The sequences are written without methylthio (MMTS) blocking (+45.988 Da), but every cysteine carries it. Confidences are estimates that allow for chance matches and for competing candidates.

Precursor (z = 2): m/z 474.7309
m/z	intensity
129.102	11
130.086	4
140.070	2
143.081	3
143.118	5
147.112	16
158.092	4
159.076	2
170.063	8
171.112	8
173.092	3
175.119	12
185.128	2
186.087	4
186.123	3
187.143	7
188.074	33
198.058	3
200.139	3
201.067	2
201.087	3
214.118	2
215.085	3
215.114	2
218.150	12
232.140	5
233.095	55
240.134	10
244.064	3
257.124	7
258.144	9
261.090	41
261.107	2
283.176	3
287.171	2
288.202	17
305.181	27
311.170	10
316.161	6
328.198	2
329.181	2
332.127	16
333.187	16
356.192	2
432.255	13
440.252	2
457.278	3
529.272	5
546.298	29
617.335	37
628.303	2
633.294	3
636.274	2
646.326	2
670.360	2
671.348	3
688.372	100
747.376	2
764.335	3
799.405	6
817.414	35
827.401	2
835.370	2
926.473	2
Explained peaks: 175.119 y1+, 232.140 y2+, 333.187 y3+, 432.255 y4+, 546.298 y5+, 617.335 y6+, 688.372 y7+, 817.414 y8+, 261.090 b2+, 332.127 b3+, 158.092 y1-NH3+, 215.114 y2-NH3+, 316.161 y3-NH3+, 529.272 y5-NH3+, 670.360 y7-H2O+, 671.348 y7-NH3+, 799.405 y8-H2O+, 233.095 a2+, 143.081 int(AA), 159.076 int(TG), 173.092 int(EA-CO), 186.087 int(AN), 186.123 int(NV-CO), 201.087 int(EA), 214.118 int(NV), 240.134 int(VTG-H2O), 257.124 int(AAN), 258.144 int(VTG), 356.192 int(AANV)
Putative peptide: MEAANVTGR (confident)
Molecular formula: C37H65N13O14S | Calculated mass: 947.4495 Da | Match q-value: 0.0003 | Observed mass: 947.447 Da | Order taken from the database: none

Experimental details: Biological source: Marchantia polymorpha. Digested with trypsin. The mass spectrometer used was Orbitrap Exploris 480, with HCD as the fragmentation method.